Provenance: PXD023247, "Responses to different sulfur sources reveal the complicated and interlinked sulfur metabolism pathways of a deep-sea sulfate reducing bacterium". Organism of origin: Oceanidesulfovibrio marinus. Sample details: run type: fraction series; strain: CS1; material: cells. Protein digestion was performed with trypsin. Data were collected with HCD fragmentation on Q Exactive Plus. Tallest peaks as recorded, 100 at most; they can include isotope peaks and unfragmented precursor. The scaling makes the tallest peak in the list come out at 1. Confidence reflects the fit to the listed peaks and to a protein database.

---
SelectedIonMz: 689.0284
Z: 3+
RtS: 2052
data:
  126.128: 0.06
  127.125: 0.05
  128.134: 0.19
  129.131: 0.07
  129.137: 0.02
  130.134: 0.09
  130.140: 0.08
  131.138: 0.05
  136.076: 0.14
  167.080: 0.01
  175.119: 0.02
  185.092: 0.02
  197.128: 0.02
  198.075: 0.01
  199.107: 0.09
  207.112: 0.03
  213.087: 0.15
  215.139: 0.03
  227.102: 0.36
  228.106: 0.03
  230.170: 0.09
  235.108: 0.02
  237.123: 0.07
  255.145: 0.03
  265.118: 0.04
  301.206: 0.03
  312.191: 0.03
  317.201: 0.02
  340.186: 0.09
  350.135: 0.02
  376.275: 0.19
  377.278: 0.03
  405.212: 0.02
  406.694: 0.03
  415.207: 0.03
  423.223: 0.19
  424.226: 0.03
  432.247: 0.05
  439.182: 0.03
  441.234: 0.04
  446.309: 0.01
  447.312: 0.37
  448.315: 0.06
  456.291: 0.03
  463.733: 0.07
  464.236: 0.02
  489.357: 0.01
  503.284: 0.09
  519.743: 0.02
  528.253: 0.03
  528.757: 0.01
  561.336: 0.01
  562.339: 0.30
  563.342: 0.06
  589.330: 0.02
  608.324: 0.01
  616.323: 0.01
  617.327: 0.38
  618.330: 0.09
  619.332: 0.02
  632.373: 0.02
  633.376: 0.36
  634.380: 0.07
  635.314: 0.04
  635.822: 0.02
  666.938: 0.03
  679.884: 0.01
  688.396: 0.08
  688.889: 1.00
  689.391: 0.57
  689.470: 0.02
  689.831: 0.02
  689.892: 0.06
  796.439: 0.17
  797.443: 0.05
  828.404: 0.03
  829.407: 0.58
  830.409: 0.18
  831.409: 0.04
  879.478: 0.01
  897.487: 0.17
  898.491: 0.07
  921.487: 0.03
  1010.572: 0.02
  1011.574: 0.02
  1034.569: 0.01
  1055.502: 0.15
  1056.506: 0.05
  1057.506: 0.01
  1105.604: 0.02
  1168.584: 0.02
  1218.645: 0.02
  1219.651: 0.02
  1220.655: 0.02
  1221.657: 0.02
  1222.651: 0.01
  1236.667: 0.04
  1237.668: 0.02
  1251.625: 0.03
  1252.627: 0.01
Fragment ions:
| m/z | ion |
|---|---|
| 376.28 | y1 |
| 447.31 | y2 |
| 562.34 | y3 |
| 633.38 | y4 |
| 796.44 | y5 |
| 897.49 | y6 |
| 1010.57 | y7 |
| 1236.67 | y9 |
| 301.21 | b1 |
| 432.25 | b2 |
| 503.28 | b3 |
| 617.33 | b4 |
| 829.41 | b6 |
| 1055.50 | b8 |
| 1168.58 | b9 |
| 879.48 | y6-18 |
| 1218.65 | y9-18 |
| 1251.63 | b10-18 |
| 589.33 | a4 |
| 185.09 | internal PD-28 |
| 197.13 | internal IT-18 |
| 199.11 | internal PE-28 |
| 207.11 | internal YA-28 |
| 213.09 | internal PD |
| 215.14 | internal IT |
| 227.10 | internal PE |
| 235.11 | internal YA |
| 237.12 | internal TY-28 |
| 265.12 | internal TY |
| 340.19 | internal PEI |
| 350.14 | internal YAD |
| 439.18 | internal PDPE |
| 441.23 | internal PEIT |
| 136.08 | imm. Y |
| 230.17 | tag ion |
| 126.13 | tag reporter |
| 127.13 | tag reporter |
| 128.13 | tag reporter |
| 129.13 | tag reporter |
| 129.14 | tag reporter |
| 130.13 | tag reporter |
| 130.14 | tag reporter |
| 131.14 | tag reporter |
| 228.11 | internal PE iso1 |
| 377.28 | y1 iso1 |
| 448.32 | y2 iso1 |
| 563.34 | y3 iso1 |
| 618.33 | b4 iso1 |
| 619.33 | b4 iso2 |
| 634.38 | y4 iso1 |
| 797.44 | y5 iso1 |
| 830.41 | b6 iso1 |
| 831.41 | b6 iso2 |
| 898.49 | y6 iso1 |
| 1011.57 | y7 iso1 |
| 1056.51 | b8 iso1 |
| 1057.51 | b8 iso2 |
| 1219.65 | y9-18 iso1 |
| 1220.66 | y9-18 iso2 |
| 1221.66 | y9-18 iso3 |
| 1237.67 | y9 iso1 |
| 1252.63 | b10-18 iso1 |
Putative peptide: [TMT6plex]-AMANPDPEITYADAK[TMT6plex]
Certainty: 0.99
PTMs: a TMT 6/10/11-plex tag on the N-terminus and a TMT 6/10/11-plex tag on K15; Theoretical neutral mass: 2064.0603 Da; Backbone bonds with an ion: 12 of 14; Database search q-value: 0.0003; Neutral mass: 2064.063 Da; Stretches of unproven order: P5-D6, P7-E8